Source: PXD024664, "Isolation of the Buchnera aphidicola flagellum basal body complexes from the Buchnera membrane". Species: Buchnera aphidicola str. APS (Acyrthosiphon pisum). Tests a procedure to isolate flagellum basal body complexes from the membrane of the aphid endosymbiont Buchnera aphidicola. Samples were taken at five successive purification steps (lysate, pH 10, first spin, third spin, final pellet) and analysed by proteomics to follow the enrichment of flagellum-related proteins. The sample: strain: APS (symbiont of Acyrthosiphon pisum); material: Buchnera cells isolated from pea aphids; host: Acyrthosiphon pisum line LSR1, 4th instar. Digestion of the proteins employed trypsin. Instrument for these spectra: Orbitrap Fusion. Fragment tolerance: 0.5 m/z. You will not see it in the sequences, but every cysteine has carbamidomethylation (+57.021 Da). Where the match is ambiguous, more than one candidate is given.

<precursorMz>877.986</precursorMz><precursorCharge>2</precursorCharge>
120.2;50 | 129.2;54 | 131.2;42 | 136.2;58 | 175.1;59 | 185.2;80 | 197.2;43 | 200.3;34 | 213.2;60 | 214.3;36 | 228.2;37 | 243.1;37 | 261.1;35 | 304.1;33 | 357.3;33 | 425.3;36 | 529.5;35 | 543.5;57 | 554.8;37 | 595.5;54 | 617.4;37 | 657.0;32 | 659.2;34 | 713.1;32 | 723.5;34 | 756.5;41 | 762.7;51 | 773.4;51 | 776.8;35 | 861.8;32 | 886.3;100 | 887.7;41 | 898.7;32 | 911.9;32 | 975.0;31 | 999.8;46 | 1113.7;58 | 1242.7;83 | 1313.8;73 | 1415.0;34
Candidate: VLQTAENILNEIIER
Confidence: 99%
Other contenders: none close
Elemental formula: C76H131N21O26 | Matched intensity: 39% | Bonds covered: 10 of 14 | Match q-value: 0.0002 | Measured neutral mass: 1753.957 Da
Peak assignments: y1 at 175.1, a2 at 185.2, b2 at 213.2, y2 at 304.1, b7 at 756.5, y6 at 773.4, y7 at 886.3, y8 at 999.8, y9 at 1113.7, y10 at 1242.7, y11 at 1313.8, y12 at 1415.0